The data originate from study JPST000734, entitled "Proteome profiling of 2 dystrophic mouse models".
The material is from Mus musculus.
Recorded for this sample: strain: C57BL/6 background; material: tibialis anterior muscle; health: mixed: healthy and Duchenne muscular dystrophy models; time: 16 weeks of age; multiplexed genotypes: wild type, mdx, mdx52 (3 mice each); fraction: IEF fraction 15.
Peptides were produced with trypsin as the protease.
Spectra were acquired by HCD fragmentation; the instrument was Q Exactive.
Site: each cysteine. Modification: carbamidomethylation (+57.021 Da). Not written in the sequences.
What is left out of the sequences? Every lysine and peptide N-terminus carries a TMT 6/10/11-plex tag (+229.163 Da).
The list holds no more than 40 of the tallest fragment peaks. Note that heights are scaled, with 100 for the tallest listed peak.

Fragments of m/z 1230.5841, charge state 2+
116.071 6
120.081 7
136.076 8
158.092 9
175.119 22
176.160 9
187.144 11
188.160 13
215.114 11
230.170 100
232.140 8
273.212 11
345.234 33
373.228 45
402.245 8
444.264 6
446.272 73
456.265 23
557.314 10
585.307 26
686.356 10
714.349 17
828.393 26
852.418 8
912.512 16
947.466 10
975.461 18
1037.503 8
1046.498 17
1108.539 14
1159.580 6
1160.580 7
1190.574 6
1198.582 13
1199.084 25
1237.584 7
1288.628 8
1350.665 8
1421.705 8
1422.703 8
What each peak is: 120.08 -> imm(F) | 136.08 -> imm(Y) | 158.09 -> y1-17 | 175.12 -> y1 | 215.11 -> y2-17 | 230.17 -> cleaved tag | 232.14 -> y2 | 345.23 -> a1 | 373.23 -> b1 | 446.27 -> y4 | 456.27 -> b2-64 | 585.31 -> b3-64 | 714.35 -> b4-64 | 828.39 -> b5-64 | 852.42 -> y7 | 975.46 -> b6-64 | 1037.50 -> y9 | 1046.50 -> b7-64 | 1108.54 -> y10 | 1159.58 -> b8-64 | 1160.58 -> b8-64+i | 1198.58 -> parent-64^2 | 1199.08 -> parent-64^2+i | 1237.58 -> y11 | 1288.63 -> b9-64 | 1350.67 -> y12 | 1421.71 -> y13 | 1422.70 -> y13+i
Possible identities: {"E(me)M(ox)EENFALEAANYQDTIGR": "strong, 85%"}
Mass error: +2.4 ppm
Matched intensity: 83%
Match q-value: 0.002
Protein match: Vimentin (Vim, P20152)
Location: 346-364